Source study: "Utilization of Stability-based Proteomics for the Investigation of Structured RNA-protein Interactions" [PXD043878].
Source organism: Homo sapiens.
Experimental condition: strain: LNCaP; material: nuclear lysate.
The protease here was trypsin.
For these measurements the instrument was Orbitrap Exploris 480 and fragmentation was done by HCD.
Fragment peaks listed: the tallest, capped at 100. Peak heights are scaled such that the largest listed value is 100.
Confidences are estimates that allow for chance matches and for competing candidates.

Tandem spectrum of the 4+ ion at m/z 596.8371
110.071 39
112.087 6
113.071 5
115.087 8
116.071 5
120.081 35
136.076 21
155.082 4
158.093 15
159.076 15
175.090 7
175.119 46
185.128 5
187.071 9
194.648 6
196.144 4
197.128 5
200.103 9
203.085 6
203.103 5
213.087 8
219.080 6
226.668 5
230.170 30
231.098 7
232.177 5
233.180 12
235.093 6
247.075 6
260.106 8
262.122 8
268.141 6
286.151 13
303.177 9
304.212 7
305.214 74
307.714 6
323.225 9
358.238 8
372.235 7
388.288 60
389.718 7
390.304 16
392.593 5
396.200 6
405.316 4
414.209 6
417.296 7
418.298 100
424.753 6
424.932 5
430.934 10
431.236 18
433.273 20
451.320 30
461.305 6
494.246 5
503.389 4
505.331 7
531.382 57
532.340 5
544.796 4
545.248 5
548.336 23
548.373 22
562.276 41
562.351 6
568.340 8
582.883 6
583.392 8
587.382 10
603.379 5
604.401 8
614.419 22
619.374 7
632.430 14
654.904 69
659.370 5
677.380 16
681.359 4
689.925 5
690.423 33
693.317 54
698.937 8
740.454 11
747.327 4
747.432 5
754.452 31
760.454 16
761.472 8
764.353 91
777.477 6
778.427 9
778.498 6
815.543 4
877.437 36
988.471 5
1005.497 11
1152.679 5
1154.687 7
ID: (+304.21)-LLTEK(+304.21)DAQIAMMQQR (confidence 99%)
PTMs: a TMTpro tag on the N-terminus and a TMTpro tag on K5; Formula: C90[13C]14H180N24[15N]4O30S2; Error: -0.8 ppm; Source protein: Nuclear mitotic apparatus protein 1 (NUMA1, Q14980); Protein's organism: Homo sapiens; Precursor neutral mass: 2383.319 Da; Residues the ladder does not order: K5-D6
Annotated peaks: [(112.087, "imm. R-NH3"), (158.093, "y1-NH3"), (159.076, "int(DA-CO)"), (175.090, "int(AM-CO)"), (175.119, "y1"), (185.128, "int(IA)"), (187.071, "int(DA)"), (200.103, "int(AQ)"), (203.085, "int(AM)"), (203.103, "int(TE-CO)"), (213.087, "int(TE-H2O)"), (231.098, "int(TE)"), (260.106, "int(MQ)"), (286.151, "y2-NH3"), (303.177, "y2"), (305.214, "tag ion"), (390.304, "a1"), (414.209, "y3-NH3"), (418.298, "b1"), (431.236, "y3"), (503.389, "a2"), (531.382, "b2"), (545.248, "y4-NH3"), (548.336, "int(K(+304.21)D)"), (562.276, "y4"), (562.351, "int(EK(+304.21))"), (614.419, "b3-H2O"), (619.374, "int(K(+304.21)DA)"), (632.430, "b3"), (654.904, "b6²⁺"), (659.370, "int(EK(+304.21)D-H2O)"), (677.380, "int(EK(+304.21)D)"), (690.423, "b7²⁺"), (693.317, "y5"), (747.327, "y6-NH3"), (747.432, "int(K(+304.21)DAQ)"), (754.452, "b8²⁺"), (761.472, "b4"), (764.353, "y6"), (778.427, "int(TEK(+304.21)D)"), (877.437, "y7"), (988.471, "y8-NH3"), (1005.497, "y8")]